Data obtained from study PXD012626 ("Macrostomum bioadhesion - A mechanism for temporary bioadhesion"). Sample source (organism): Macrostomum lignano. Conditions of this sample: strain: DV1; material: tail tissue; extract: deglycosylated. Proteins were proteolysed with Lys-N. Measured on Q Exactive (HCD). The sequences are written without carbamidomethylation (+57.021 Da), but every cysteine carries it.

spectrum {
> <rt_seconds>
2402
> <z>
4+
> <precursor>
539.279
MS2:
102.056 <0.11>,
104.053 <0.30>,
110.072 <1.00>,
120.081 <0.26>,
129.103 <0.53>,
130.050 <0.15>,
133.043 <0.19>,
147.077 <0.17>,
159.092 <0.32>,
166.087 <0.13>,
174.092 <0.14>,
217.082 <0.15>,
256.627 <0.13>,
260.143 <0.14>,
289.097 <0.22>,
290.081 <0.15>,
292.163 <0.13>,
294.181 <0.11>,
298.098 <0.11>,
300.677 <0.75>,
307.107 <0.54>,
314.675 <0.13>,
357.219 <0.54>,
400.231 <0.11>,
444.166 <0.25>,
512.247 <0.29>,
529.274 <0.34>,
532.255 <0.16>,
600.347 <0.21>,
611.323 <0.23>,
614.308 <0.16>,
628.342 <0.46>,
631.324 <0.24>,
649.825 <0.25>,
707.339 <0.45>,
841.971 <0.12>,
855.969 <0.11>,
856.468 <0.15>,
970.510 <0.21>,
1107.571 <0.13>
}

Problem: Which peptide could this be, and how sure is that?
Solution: KRDEVIDAWNRLTLHCQ - near certain, 99%

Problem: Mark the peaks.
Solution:
Imm-H: 110.072
y2: 307.107
b5: 628.342
y11^2: 707.339
b4: 529.274
Imm-W: 159.092
b4-17: 512.247
y3: 444.166
y10^2: 649.825
y2-18: 289.097
a5: 600.347
Imm-C(cam): 133.043
y1: 147.077
b10^2: 614.308
y2-17: 290.081
y1-17: 130.050
b14^2 iso1: 856.468
b4-17^2: 256.627
b5^2: 314.675
internal HC: 298.098
b3: 400.231
Imm-E: 102.056
b14^2: 855.969

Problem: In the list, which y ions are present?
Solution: y1, y2, y3, y10 and y11.

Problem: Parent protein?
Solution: Spectrin beta chain (BOX15_Mlig013263g1, A0A267FG89), residues 1892 to 1908 (shared; other genes: 5).

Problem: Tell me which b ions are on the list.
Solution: b3, b4, b5, b10 and b14.